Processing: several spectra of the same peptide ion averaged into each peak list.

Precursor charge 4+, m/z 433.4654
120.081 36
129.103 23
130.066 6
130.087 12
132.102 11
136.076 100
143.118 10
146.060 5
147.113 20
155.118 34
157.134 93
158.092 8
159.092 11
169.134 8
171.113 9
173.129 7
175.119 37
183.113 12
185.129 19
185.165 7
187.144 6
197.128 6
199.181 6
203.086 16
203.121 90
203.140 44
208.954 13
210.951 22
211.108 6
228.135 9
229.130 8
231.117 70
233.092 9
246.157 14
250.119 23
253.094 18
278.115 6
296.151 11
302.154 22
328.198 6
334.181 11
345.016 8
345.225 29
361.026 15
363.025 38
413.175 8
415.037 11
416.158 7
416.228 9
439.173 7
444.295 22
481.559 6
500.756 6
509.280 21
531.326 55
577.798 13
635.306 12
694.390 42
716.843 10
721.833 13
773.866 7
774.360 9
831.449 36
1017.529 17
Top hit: ALNYDHWHYSVVAR
Match confidence: very high
Mods: none
Share of listed intensity explained: 51%
Backbone bonds with an ion: 12 of 13
From protein: Nucleoside-specific channel-forming protein Tsx (tsx, P0A927)
Species: Escherichia coli
Identified fragments:
136.08  imm(Y)
157.13  a2
531.33  y5
694.39  y6
175.12  y1
831.45  y7
345.23  y3
250.12  int(NY-CO)
444.30  y4
185.13  b2
253.09  int(DH)
1017.53  y8
246.16  y2
577.80  y9(2+)
635.31  y10(2+)
159.09  imm(W)
716.84  y11(2+)
143.12  int(VA-CO)
774.36  y12(2+) isotope
416.23  y7(2+)
171.11  int(VA)
228.14  int(LN)
229.13  y2-NH3
158.09  y1-NH3
439.17  int(DHW)
416.16  int(YDH)
773.87  y12(2+)
500.76  y8-NH3(2+)
328.20  y3-NH3
278.12  int(NY)

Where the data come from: Sample from Escherichia coli. Fragmentation = HCD.